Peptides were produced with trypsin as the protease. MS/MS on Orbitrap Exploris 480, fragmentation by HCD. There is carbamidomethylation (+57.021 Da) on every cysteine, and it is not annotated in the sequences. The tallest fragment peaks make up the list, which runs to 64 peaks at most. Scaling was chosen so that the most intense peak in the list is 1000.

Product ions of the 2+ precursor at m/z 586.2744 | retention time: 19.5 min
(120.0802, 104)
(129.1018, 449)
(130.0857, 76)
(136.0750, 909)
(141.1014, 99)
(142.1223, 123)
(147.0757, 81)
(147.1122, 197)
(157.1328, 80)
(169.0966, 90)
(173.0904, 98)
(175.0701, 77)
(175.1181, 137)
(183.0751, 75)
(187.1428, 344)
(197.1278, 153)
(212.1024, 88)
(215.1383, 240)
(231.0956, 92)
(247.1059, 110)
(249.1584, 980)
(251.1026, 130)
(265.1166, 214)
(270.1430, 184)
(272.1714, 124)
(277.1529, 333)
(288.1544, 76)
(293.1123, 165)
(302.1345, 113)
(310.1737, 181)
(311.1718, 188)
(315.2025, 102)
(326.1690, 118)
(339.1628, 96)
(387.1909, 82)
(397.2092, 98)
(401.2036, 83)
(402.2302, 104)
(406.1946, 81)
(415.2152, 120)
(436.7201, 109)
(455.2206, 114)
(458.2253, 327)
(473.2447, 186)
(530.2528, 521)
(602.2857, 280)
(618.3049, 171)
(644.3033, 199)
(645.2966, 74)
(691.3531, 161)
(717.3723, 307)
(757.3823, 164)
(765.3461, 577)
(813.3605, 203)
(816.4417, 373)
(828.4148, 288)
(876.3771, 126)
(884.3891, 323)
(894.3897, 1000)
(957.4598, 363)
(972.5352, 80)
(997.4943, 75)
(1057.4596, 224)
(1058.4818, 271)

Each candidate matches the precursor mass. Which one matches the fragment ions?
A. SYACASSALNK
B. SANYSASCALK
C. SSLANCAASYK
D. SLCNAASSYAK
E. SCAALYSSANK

C
b and y ion matches: 3 for A, 1 for B, 10 for C, 2 for D and 1 for E.

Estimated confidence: 95%
Annotation: 129.1018 = y1-H2O | 130.0857 = y1-NH3 | 136.0750 = immonium Y | 147.0757 = a2 | 147.1122 = y1 | 175.0701 = b2 | 270.1430 = y5^2 | 288.1544 = b3 | 310.1737 = y2 | 397.2092 = y3 | 455.2206 = b5-H2O | 473.2447 = b5 | 813.3605 = y7 | 884.3891 = y8 | 997.4943 = y9
Probable co-eluting peptide: LYEYESNPR/2 at m/z 585.77, with 175.1181 = y1 | 272.1714 = y2 | 277.1529 = b2 | 406.1946 = b3 | 602.2857 = y5 | 765.3461 = y6 | 894.3897 = y7 | 1057.4596 = y8